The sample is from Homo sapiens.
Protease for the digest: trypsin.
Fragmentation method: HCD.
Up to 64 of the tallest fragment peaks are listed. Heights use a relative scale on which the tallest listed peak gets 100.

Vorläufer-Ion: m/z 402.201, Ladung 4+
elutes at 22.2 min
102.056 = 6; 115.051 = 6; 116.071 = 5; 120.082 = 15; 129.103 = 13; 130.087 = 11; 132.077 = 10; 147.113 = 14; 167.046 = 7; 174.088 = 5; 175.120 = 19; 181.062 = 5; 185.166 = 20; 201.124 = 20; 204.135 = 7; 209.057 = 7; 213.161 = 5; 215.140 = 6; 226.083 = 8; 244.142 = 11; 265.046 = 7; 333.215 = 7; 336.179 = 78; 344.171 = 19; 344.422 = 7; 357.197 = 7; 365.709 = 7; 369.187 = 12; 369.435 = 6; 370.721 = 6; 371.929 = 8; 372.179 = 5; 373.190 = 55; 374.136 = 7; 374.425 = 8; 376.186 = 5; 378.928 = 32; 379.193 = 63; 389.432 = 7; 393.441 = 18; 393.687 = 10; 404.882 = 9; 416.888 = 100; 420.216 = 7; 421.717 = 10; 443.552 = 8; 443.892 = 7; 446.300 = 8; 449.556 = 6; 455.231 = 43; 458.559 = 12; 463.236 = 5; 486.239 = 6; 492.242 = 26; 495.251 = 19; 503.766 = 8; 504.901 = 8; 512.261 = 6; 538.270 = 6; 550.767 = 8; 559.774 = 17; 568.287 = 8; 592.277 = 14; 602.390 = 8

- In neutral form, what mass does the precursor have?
  1604.775 Da; that is (m/z − 1.00728) times 4.

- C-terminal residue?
  R (arginine).

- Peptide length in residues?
  Residues: 12.

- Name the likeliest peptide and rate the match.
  {"NQDLEFERNRER": "98%"}

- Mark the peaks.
  * 102.056 = E immonium
* 120.082 = F immonium
* 175.120 = y1
* 226.083 = b2-17
* 244.142 = y5^3
* 336.179 = y7^3
* 357.197 = y5-17^2
* 365.709 = y5^2
* 379.193 = y8^3
* 416.888 = y9^3
* 421.717 = y6-17^2
* 455.231 = y10^3
* 495.251 = y7-17^2
* 503.766 = y7^2
* 559.774 = y8-17^2
* 568.287 = y8^2